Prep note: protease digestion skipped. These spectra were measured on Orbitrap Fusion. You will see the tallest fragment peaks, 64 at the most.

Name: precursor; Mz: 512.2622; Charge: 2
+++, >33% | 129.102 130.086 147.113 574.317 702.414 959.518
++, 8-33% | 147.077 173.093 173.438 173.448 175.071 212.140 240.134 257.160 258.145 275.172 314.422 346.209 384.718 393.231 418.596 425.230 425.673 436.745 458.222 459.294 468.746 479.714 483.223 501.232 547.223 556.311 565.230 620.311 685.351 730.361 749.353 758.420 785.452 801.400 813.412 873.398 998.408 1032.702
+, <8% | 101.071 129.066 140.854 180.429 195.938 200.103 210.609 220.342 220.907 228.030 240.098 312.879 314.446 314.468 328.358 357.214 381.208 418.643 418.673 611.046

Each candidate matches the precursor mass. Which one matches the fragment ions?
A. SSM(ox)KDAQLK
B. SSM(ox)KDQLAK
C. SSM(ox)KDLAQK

C - SSM(ox)KDLAQK. Ion matches (b and y): 8 for A, 8 for B and 11 for C.

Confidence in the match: confident
Marked peaks:
mz,ion
147.11,y1
275.17,y2
346.21,y3
459.29,y4
574.32,y5
702.41,y6
425.23,y7 2+
468.75,y8 2+
175.07,b2
565.23,b5
749.35,b7
129.10,y1-H2O
130.09,y1-NH3
257.16,y2-H2O
258.15,y2-NH3
556.31,y5-H2O
785.45,y7-CH4SO
393.23,y7-CH4SO 2+
436.75,y8-CH4SO 2+
501.23,b5-CH4SO
547.22,b5-H2O
685.35,b7-CH4SO
813.41,b8-CH4SO
147.08,a2
357.21,int KDL
101.07,imm(Q)